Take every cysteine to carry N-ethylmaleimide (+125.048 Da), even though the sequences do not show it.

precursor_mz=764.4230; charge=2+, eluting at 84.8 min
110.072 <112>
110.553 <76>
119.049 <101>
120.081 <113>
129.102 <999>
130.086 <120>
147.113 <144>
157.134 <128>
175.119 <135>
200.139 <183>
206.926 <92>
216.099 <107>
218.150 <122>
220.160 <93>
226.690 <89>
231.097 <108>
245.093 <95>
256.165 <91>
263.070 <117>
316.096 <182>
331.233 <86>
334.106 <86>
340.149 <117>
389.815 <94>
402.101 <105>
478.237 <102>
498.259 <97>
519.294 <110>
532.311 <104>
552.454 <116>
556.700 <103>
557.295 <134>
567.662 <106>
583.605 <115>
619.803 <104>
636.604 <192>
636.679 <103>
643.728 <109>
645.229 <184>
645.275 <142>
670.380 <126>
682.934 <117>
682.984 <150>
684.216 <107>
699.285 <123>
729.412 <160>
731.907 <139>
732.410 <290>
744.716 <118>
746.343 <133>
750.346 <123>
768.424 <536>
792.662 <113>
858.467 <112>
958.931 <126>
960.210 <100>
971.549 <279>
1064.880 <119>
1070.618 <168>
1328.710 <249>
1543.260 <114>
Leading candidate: AKQ(deam)EVLEAQAQLAK (confidence 0.98)
Modifications: deamidation on Q3
Bonds covered: 7 of 13
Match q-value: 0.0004
From protein: Isoleucine--tRNA ligase, cytoplasmic (IleRS, Q8MSW0)
Residues: 1033-1046
Marked peaks: y1 +K (147.11) | y2 +A (218.15) | y3 +L (331.23) | y8 (858.47) | y9 +L (971.55) | y10 +V (1070.62) | y12 +Q(deam)E (1328.71) | b2 +AK (200.14) | b5 +Q(deam)EV (557.30) | b6 +L (670.38) | y1-H2O (129.10) | y1-NH3 (130.09)

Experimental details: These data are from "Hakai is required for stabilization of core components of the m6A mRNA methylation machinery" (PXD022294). Origin (species): Drosophila melanogaster. The sample: strain: S2R+; material: cells; genotype: control knockdown (lacZ dsRNA). The sample was digested using trypsin. Measured on Q Exactive Plus (HCD).